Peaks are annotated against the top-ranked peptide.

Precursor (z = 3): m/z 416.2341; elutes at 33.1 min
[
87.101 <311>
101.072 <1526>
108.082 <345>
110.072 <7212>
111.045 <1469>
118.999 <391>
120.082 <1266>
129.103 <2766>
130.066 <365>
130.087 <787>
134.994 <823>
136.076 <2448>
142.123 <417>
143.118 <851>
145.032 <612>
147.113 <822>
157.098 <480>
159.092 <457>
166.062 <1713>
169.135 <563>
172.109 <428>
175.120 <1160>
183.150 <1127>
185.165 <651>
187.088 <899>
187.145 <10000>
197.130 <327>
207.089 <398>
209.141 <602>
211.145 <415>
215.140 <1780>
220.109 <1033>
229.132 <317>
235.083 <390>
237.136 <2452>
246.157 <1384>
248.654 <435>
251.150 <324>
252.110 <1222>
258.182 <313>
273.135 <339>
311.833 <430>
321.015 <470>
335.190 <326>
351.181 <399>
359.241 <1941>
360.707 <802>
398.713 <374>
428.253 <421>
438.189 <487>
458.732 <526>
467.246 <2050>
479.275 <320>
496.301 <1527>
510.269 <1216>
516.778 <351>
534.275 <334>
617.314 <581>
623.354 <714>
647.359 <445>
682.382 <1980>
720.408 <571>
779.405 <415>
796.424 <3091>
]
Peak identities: 110.072 [immonium H], 159.092 [immonium W], 172.109 [y1-NH3], 187.145 [a2], 197.130 [b2-H2O], 209.141 [internal VH-CO], 215.140 [b2], 229.132 [y2-NH3], 237.136 [internal VH], 246.157 [y2], 248.654 [y4²⁺], 251.150 [internal HL], 252.110 [internal HN], 311.833 [y7³⁺], 351.181 [internal VHN], 359.241 [y3], 398.713 [y6²⁺], 438.189 [internal HNW], 458.732 [y7-NH3²⁺], 467.246 [y7²⁺], 479.275 [y4-NH3], 496.301 [y4], 516.778 [y8²⁺], 682.382 [y5], 779.405 [y6-NH3], 796.424 [y6]
Possible peptides:
  TLVHNWHLGR(+14.02): medium, 80%
  none of these: very low, 20%

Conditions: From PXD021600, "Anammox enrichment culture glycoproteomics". Species listed for the study: Candidatus Kuenenia stuttgartensis and Candidatus Brocadia sapporoensis. Sample details: material: enrichment culture biomass. Protein digestion was performed with trypsin. Fragmentation was carried out by HCD, with Q Exactive as the instrument.